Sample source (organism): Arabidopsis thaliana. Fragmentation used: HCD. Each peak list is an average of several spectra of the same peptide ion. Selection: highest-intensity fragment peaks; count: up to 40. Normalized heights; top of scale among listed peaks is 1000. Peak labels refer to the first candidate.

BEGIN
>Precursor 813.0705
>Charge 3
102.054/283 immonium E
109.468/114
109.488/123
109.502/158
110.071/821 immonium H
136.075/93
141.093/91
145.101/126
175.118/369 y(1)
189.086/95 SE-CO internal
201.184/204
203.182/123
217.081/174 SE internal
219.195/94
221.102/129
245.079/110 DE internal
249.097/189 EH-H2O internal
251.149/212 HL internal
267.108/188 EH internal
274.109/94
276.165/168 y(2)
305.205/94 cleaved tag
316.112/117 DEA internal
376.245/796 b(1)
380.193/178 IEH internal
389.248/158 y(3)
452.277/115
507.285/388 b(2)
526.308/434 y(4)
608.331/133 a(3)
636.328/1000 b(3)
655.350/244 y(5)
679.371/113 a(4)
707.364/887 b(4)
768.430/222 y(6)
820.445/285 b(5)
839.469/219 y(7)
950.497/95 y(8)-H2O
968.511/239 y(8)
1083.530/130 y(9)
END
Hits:
- [iTRAQ8plex]-AMEALSEGNFDEAIEHLTR - high
Elemental formula: C97[13C]7H165N28[15N]O36S | Calculated mass: 2436.1898 Da | Protein: FAM10 family protein At4g22670 (At4g22670, Q93YR3) | Organism: Arabidopsis thaliana